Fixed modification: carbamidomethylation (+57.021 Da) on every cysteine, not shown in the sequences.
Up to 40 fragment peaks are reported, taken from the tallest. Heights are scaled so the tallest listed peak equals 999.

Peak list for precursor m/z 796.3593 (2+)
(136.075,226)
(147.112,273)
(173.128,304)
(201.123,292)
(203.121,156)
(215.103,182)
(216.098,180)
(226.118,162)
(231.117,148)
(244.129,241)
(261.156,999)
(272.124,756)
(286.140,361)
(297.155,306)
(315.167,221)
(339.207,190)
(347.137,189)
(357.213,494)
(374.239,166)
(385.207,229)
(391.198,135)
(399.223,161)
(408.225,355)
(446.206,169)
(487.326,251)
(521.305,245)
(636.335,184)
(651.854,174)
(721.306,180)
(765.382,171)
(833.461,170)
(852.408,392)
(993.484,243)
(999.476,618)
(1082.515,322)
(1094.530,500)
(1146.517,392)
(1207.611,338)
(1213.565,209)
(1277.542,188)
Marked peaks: 147.112 is y1 +K, 261.156 is y2 +N, 408.225 is y3 +F, 521.305 is y4 +L, 636.335 is y5 +D, 765.382 is y6 +E, 852.408 is y7 +S, 999.476 is y8 +F, 1146.517 is y9 +M(+15.99), 1277.542 is y10 +M, 201.123 is b2 +VT, 315.167 is b3 +N, 446.206 is b4 +M, 244.129 is y2-NH3, 391.198 is y3-NH3, 1082.515 is y9-CH4SO, 297.155 is b3-H2O, 173.128 is a2, 216.098 is int TN, 347.137 is int TNM
Candidate: VTNMM(+15.99)FSEDLFNK (0.99)
Error: -1.1 ppm
Source protein: Interphotoreceptor matrix proteoglycan 2 (IMPG2, Q9BZV3)
Measured neutral mass: 1590.704 Da
Apparently also in the isolation window: VDGLLTCCSVLINK (2+, m/z 796.41): 215.103 is b2, 272.124 is b3, 374.239 is y3, 385.207 is b4, 487.326 is y4, 993.484 is y8, 1094.530 is y9, 1207.611 is y10

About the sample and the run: Taxon: Homo sapiens. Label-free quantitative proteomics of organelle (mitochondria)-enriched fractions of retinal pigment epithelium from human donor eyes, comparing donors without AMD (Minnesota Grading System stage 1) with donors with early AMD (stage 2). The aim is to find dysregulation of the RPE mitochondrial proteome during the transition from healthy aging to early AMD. Experimental condition: material: retinal pigment epithelium, organelle-enriched fraction; clinical group: early AMD (Minnesota Grading System stage 2). Proteins were cut into peptides with trypsin. These spectra were measured on Orbitrap Fusion Lumos.